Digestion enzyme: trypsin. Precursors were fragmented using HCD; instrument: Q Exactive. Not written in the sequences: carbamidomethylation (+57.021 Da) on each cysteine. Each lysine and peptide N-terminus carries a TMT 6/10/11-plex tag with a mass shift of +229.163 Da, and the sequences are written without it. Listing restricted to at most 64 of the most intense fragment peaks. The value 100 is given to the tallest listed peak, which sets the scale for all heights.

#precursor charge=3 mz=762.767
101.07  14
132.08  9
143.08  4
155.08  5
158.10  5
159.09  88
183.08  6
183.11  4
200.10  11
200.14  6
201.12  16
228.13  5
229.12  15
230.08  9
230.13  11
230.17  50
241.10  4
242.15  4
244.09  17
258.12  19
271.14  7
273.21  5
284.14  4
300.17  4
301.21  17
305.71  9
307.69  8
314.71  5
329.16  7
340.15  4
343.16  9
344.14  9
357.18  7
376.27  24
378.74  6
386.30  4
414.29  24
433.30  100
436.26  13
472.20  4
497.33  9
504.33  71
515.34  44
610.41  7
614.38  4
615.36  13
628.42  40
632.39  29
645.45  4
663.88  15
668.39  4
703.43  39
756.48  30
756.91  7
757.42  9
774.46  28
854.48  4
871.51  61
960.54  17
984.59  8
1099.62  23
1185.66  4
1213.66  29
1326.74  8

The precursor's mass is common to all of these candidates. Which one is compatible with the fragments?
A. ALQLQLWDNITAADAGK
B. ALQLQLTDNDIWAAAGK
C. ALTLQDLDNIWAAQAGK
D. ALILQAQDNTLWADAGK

ALTLQDLDNIWAAQAGK, labeled C.

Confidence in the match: very strong
Interpreted peaks: {"376.27": "y1", "433.30": "y2", "504.33": "y3", "632.39": "y4", "703.43": "y5", "774.46": "y6", "960.54": "y7", "301.21": "b1", "414.29": "b2", "515.34": "b3", "628.42": "b4", "756.48": "b5", "871.51": "b6", "984.59": "b7", "1099.62": "b8", "1213.66": "b9", "1326.74": "b10", "614.38": "y4-H2O", "615.36": "y4-NH3", "497.33": "b3-H2O", "610.41": "b4-H2O", "854.48": "b6-NH3", "273.21": "a1", "386.30": "a2", "1185.66": "a9", "143.08": "internal AA", "200.10": "internal AQ", "200.14": "internal NI-CO", "201.12": "internal DL-CO", "228.13": "internal NI", "229.12": "internal DL", "230.08": "internal DN", "230.13": "internal WA-CO", "242.15": "internal LQ", "244.09": "internal QD", "258.12": "internal WA", "271.14": "internal AAQ", "300.17": "internal IW", "329.16": "internal WAA", "343.16": "internal LDN", "344.14": "internal DLD", "357.18": "internal LQD", "472.20": "internal QDLD", "101.07": "immonium Q", "159.09": "immonium W", "230.17": "tag ion"}